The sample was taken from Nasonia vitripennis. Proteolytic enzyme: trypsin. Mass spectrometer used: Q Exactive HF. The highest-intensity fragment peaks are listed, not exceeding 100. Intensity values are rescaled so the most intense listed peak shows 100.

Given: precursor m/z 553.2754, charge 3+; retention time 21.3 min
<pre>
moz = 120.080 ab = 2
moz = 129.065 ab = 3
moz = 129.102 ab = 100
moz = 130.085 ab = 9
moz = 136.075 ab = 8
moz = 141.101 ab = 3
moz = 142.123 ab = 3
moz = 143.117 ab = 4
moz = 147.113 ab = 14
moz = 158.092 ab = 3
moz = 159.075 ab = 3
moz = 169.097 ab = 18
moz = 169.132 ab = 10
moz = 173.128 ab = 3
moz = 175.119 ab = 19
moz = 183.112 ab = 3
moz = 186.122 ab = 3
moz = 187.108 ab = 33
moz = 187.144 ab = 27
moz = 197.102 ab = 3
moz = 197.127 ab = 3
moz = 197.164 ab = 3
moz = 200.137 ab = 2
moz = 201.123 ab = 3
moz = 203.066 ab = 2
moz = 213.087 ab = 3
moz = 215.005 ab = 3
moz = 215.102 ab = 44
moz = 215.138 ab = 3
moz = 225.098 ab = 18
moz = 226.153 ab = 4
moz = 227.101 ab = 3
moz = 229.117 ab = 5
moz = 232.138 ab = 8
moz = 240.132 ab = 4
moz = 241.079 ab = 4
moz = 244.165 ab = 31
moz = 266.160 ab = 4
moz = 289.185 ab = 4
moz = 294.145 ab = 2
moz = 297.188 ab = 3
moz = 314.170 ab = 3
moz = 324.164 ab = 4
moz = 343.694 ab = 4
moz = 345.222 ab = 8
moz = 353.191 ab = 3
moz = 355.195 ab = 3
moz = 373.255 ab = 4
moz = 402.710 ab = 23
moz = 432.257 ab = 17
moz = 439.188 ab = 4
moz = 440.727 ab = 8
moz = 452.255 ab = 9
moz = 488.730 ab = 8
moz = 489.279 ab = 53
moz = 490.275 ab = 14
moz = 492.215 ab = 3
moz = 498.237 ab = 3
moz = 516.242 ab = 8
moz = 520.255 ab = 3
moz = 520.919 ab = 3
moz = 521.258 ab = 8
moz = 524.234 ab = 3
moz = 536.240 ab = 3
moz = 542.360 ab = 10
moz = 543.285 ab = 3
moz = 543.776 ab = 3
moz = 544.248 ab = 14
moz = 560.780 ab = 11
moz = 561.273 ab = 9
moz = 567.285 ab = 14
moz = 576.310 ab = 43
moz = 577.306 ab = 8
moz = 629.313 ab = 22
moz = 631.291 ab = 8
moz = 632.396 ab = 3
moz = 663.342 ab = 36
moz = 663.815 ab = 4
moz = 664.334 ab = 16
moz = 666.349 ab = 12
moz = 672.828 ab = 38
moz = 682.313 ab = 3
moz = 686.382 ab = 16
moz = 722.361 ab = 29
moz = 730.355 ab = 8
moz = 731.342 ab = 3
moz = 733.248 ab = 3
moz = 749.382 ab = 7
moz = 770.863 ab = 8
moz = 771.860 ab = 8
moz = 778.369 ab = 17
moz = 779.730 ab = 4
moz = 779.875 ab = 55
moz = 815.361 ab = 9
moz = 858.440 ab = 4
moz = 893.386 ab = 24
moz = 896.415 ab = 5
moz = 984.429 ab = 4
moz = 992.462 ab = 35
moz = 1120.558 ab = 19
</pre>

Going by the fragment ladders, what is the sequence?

A neutral mass of 1656.804 Da follows from the precursor at m/z 553.2754 with charge 3+.

Reading from the C-terminal end, the y series starts at water plus a proton (19.018):
y1 175.119: +156.101 = R
y2 232.138: +57.019 = G
y3 345.222: +113.084 = L/I
y4 432.257: +87.035 = S
y5 489.279: +57.022 = G
y6 576.310: +87.031 = S
y7 663.342: +87.032 = S
y8 778.369: +115.027 = D
y9 893.386: +115.017 = D
y10 992.462: +99.076 = V
y11 1120.558: +128.096 = K
The last y ion falls 537.25 short of MH+, which corresponds to residues not identified by this step

b series, reading in from the N-terminus, initial value a proton (1.007):
b2 215.102: +214.095 = a mass that would fit D + V
b3 314.170: +99.068 = V
b? 666.349: +352.179 = residues not identified by this step

From b 314.170, y 1120.558 and the neutral mass: 224.09 = a mass that would fit H + S

From these steps alone: <gap 214.095>V<gap 224.09>KVDDSSGSLGR. Each L may be isoleucine.

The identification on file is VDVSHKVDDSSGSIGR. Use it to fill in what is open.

VD weighs 214.095, for the gap of 214.095.
SH weighs 224.091, for the gap of 224.09.
Its calculated mass is 1656.807 Da, and the precursor gives 1656.804.

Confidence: 99%
Annotation: {"158.09": "y1-17", "173.13": "int. SI-28", "175.12": "y1", "183.11": "int. SI-18", "187.11": "a2", "197.10": "int. SH-28", "201.12": "int. SI", "203.07": "int. DS", "215.10": "b2", "225.10": "int. SH", "232.14": "y2", "266.16": "int. HK", "314.17": "b3", "324.16": "int. VSH", "345.22": "y3", "353.19": "int. SHK", "432.26": "y4", "440.73": "b8^2", "489.28": "y5", "498.24": "b9^2", "520.26": "b5-18", "560.78": "y11^2", "576.31": "y6", "629.31": "y12^2", "663.34": "y7", "663.82": "y13-18^2", "666.35": "b6", "672.83": "y13^2", "722.36": "y14^2", "770.86": "y15-18^2", "778.37": "y8", "779.88": "y15^2", "893.39": "y9", "992.46": "y10", "1120.56": "y11"}